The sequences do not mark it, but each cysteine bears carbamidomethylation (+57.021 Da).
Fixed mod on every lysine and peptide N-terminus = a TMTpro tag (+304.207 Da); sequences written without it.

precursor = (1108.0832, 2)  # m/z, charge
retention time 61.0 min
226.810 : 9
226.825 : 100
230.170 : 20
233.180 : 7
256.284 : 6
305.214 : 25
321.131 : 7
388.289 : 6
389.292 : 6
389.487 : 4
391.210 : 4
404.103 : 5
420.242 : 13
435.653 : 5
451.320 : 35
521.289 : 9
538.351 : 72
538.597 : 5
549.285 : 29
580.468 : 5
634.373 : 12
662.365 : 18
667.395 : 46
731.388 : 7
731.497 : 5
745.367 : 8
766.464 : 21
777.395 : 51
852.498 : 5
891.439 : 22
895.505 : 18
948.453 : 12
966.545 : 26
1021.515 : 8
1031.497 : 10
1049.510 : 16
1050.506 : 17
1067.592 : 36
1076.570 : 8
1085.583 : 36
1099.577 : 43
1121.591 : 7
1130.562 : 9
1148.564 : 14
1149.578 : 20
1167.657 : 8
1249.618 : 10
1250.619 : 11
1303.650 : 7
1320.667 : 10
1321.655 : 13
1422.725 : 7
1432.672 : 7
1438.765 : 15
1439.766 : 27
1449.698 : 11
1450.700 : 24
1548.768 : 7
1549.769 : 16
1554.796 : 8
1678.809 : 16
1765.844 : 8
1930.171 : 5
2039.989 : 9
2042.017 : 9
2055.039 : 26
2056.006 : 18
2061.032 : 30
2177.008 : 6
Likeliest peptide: S(fo)ELDNGTVTAEVESK (prob. 90%)
PTMs: formylation on S1
Mass error: +0.3 ppm
Bonds covered: 14 of 14
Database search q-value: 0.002
Protein match: Major outer membrane protein (Bd0427, Q6MQN4)
Location: 176-190
Measured neutral mass: 2214.152 Da
Ion assignments:
- 305.214: whole tag
- 420.242: b1
- 451.320: y1
- 521.289: a2
- 538.351: y2
- 549.285: b2
- 634.373: a3
- 662.365: b3
- 667.395: y3
- 766.464: y4
- 777.395: b4
- 891.439: b5
- 895.505: y5
- 948.453: b6
- 966.545: y6
- 1021.515: a7
- 1031.497: b7-H2O
- 1049.510: b7
- 1050.506: b7 M+1
- 1067.592: y7
- 1099.577: parent-NH3++
- 1130.562: b8-H2O
- 1148.564: b8
- 1249.618: b9
- 1250.619: b9 M+1
- 1303.650: b10-NH3
- 1320.667: b10
- 1432.672: b11-NH3
- 1438.765: y11
- 1449.698: b11
- 1548.768: b12

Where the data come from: Proteins were digested with trypsin. The data come from Orbitrap Fusion Lumos.